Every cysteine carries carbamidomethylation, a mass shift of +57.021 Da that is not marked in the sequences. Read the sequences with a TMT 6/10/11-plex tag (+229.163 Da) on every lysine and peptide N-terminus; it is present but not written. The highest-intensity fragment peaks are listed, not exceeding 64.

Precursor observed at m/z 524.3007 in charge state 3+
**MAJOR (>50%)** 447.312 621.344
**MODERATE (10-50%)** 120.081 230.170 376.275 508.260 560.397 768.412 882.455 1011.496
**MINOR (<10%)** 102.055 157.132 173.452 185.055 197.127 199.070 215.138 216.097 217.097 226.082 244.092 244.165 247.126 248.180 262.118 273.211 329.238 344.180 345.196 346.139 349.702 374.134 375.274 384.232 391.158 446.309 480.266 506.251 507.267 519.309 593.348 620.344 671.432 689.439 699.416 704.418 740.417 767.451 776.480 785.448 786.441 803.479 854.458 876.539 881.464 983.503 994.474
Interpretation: DYLFNELAK - 0.99
Share of listed intensity explained: 88%; Backbone bonds with an ion: 8 of 8; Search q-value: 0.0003; Order taken from the database: none
Fragment matches: {"447.312": "y2", "621.344": "b3", "120.081": "F immonium", "376.275": "y1", "508.260": "b2", "768.412": "b4", "560.397": "y3", "882.455": "b5", "1011.496": "b6", "230.170": "cleaved tag", "593.348": "a3", "345.196": "b1", "262.118": "int FN", "689.439": "y4", "244.092": "int NE", "983.503": "a6", "480.266": "a2", "226.082": "int NE-18", "994.474": "b6-17", "740.417": "a4", "854.458": "a5", "803.479": "y5", "671.432": "y4-18", "102.055": "E immonium", "216.097": "int NE-28", "391.158": "int FNE"}

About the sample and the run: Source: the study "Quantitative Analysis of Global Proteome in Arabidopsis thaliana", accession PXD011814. Organism of origin: Arabidopsis thaliana. Quantitative proteomics of Arabidopsis thaliana seedlings comparing the gr1 mutant with wild type. Samples were TMT 6-plex labelled, pooled and fractionated by high pH reverse-phase HPLC, so each run is one fraction of the mixed sample. Sample conditions: material: seedling. The protease used was trypsin. The measurements used Q Exactive as the mass spectrometer and HCD for fragmentation.